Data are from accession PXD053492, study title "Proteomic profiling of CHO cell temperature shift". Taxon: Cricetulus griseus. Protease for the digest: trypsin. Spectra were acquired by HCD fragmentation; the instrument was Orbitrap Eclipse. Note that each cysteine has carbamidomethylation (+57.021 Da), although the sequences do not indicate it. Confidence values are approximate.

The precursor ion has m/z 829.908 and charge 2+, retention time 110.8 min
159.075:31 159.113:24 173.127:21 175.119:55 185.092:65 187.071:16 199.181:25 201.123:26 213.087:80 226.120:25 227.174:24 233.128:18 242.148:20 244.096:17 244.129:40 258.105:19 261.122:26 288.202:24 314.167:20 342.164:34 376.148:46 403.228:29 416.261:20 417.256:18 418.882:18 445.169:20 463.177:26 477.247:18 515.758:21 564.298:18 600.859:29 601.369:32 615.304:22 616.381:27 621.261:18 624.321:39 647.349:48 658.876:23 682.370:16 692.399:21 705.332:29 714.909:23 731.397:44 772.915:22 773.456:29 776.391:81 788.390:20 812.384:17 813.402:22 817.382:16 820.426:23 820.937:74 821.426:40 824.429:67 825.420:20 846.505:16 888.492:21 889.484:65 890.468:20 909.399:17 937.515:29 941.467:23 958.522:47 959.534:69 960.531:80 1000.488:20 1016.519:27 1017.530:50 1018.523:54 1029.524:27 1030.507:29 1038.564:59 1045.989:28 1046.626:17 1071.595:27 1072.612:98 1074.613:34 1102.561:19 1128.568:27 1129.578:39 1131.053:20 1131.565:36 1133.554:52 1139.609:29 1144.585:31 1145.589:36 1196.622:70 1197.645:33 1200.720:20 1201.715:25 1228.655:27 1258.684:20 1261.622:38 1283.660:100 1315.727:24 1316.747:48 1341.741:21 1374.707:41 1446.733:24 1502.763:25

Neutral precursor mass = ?
1657.801 Da, the result of (m/z minus 1.00728) times 2.

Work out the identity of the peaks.
185.09: a2, 213.09: b2, 261.12: y2-NH3, 376.15: b3, 445.17: b4-H2O, 463.18: b4, 477.25: y4, 624.32: y5, 817.38: b8-H2O, 824.43: y7, 937.52: y8, 1038.56: y9, 1139.61: y10, 1196.62: y11, 1283.66: y12, 1446.73: y13

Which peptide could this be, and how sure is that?
DPYSGTTISLFQAMK
Confidence: 0.99